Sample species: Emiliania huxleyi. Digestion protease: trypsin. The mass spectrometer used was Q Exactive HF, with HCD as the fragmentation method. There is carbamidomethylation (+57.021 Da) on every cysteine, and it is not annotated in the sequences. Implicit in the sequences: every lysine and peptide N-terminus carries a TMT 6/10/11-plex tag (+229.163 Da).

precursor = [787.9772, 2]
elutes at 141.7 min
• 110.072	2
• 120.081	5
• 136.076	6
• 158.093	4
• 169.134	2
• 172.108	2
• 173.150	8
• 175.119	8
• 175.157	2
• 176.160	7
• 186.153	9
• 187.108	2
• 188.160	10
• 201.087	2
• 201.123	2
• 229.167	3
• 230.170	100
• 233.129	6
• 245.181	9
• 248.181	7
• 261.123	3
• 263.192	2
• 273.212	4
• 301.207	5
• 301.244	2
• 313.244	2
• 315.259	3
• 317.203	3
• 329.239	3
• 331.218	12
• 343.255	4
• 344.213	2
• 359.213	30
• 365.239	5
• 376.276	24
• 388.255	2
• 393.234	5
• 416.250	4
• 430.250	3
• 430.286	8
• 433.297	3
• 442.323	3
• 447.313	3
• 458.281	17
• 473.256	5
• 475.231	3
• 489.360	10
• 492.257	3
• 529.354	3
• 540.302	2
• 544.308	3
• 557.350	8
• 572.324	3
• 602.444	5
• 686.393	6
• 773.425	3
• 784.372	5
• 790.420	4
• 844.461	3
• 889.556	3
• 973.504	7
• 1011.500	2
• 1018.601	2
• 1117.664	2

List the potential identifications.
1. EVVESAEILK (0.99)

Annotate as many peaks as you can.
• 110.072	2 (?)
• 120.081	5 (?)
• 136.076	6 (?)
• 158.093	4 (?)
• 169.134	2 (?)
• 172.108	2 (?)
• 173.150	8 (?)
• 175.119	8 (?)
• 175.157	2 (?)
• 176.160	7 (?)
• 186.153	9 (?)
• 187.108	2 (?)
• 188.160	10 (?)
• 201.087	2 (?)
• 201.123	2 (?)
• 229.167	3 (?)
• 230.170	100 (intact tag)
• 233.129	6 (?)
• 245.181	9 (?)
• 248.181	7 (?)
• 261.123	3 (?)
• 263.192	2 (?)
• 273.212	4 (?)
• 301.207	5 (?)
• 301.244	2 (?)
• 313.244	2 (?)
• 315.259	3 (?)
• 317.203	3 (?)
• 329.239	3 (?)
• 331.218	12 (a1)
• 343.255	4 (?)
• 344.213	2 (?)
• 359.213	30 (b1)
• 365.239	5 (?)
• 376.276	24 (y1)
• 388.255	2 (?)
• 393.234	5 (?)
• 416.250	4 (?)
• 430.250	3 (?)
• 430.286	8 (a2)
• 433.297	3 (?)
• 442.323	3 (?)
• 447.313	3 (?)
• 458.281	17 (b2)
• 473.256	5 (?)
• 475.231	3 (?)
• 489.360	10 (y2)
• 492.257	3 (?)
• 529.354	3 (a3)
• 540.302	2 (?)
• 544.308	3 (?)
• 557.350	8 (b3)
• 572.324	3 (?)
• 602.444	5 (y3)
• 686.393	6 (b4)
• 773.425	3 (b5)
• 784.372	5 (?)
• 790.420	4 (?)
• 844.461	3 (b6)
• 889.556	3 (y6)
• 973.504	7 (b7)
• 1011.500	2 (?)
• 1018.601	2 (y7)
• 1117.664	2 (y8)
Likely also present: YFEDLNAPYGR, 2+, precursor 787.40. Ions: y1 175.119, y4 492.257, b2 540.302, b4 784.372, y7 790.420, b6 1011.500